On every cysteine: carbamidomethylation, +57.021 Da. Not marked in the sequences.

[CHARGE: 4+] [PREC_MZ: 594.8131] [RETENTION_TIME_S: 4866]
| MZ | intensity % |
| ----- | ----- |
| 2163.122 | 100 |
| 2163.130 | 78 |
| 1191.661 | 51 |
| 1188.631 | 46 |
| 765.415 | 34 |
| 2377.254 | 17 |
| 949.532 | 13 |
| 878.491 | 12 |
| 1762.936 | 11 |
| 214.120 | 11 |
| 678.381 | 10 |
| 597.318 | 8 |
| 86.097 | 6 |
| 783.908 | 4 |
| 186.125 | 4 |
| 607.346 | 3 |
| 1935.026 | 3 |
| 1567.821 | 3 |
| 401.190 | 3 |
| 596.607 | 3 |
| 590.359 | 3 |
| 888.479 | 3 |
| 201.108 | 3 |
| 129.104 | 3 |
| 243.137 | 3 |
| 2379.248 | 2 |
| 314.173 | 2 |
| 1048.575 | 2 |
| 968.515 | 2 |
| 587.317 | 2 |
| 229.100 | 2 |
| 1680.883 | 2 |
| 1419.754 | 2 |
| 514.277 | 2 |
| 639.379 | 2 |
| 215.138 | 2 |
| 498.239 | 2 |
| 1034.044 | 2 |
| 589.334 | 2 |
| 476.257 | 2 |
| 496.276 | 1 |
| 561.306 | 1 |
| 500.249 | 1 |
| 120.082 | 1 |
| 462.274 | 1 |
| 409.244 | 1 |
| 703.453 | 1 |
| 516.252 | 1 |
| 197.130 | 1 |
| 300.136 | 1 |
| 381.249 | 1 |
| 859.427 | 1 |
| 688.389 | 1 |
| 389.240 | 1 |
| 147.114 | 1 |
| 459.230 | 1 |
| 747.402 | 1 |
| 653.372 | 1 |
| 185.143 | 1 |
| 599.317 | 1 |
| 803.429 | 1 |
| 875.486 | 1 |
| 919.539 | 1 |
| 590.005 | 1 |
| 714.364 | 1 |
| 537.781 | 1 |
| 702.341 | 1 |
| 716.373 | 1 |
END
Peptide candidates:
1. GGVPMATPVFDGAKESEIKAMLK (99%)
Theoretical neutral mass: 2375.2229 Da; Precursor error: +0.2 ppm; Share of listed intensity explained: 31%; Precursor neutral mass: 2375.223 Da
Annotated peaks: 147.114 -> y1+; 462.274 -> y4+; 590.359 -> y5+; 703.453 -> y6+; 919.539 -> y8+; 1048.575 -> y9+; 1419.754 -> y13+; 783.908 -> y14++; 1762.936 -> y16+; 1935.026 -> y18+; 2163.122 -> y20+; 214.120 -> b3+; 186.125 -> a3+; 300.136 -> PMA internal; 498.239 -> PMATP internal; 86.097 -> Imm-L/I; 120.082 -> Imm-F

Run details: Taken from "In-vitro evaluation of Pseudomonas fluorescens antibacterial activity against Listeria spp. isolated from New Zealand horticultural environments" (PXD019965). The sample under study is from Pseudomonas fluorescens. Sample conditions: material: cells; medium: BHI broth; time: 24 h growth; extract: whole-cell lysate, tryptic digest. Peptides were produced with trypsin as the protease. Measured on TripleTOF 6600.